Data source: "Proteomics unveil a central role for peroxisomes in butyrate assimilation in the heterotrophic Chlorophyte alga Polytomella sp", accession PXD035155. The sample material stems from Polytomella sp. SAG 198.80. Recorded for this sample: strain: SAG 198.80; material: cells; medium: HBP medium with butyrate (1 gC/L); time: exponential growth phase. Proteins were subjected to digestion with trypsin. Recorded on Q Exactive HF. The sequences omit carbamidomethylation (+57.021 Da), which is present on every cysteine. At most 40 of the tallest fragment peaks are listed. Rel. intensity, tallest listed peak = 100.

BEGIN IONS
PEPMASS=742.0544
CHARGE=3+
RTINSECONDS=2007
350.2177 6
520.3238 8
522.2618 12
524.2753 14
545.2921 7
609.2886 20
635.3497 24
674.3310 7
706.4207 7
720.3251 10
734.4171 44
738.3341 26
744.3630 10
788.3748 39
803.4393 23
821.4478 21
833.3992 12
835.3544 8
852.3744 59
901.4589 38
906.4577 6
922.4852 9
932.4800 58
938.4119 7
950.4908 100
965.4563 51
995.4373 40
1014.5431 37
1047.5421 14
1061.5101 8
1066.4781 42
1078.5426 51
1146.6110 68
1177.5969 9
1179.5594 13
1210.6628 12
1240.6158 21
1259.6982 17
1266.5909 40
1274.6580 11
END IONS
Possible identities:
1) IVHGLDVSEPVLLNESM(+15.99)VEK, probability 99%
Modified residues: oxidation on M17; Calculated monoisotopic mass: 2223.1457 Da; Mass error: -1.9 ppm; Backbone bonds with an ion: 13 of 19; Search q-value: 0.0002; Source protein: Probable acetate kinase (PPAR00522_LOCUS19293, A0A7S0VF08); Order not shown by the fragments: I1-H3, G4-L5, M17-K20
Fragment assignments: [(350.2177, "b3+"), (520.3238, "b5+"), (522.2618, "y4+"), (524.2753, "b10++"), (545.2921, "y5-CH4SO+"), (609.2886, "y5+"), (635.3497, "b6+"), (674.3310, "y6-CH4SO+"), (706.4207, "a7+"), (720.3251, "y6-H2O+"), (734.4171, "b7+"), (738.3341, "y6+"), (788.3748, "y7-CH4SO+"), (803.4393, "b8-H2O+"), (821.4478, "b8+"), (835.3544, "y7-NH3+"), (852.3744, "y7+"), (901.4589, "y8-CH4SO+"), (932.4800, "b9-H2O+"), (950.4908, "b9+"), (965.4563, "y8+"), (1014.5431, "y9-CH4SO+"), (1047.5421, "b10+"), (1061.5101, "y9-NH3+"), (1078.5426, "y9+"), (1146.6110, "b11+"), (1210.6628, "y11-CH4SO+"), (1259.6982, "b12+"), (1274.6580, "y11+")]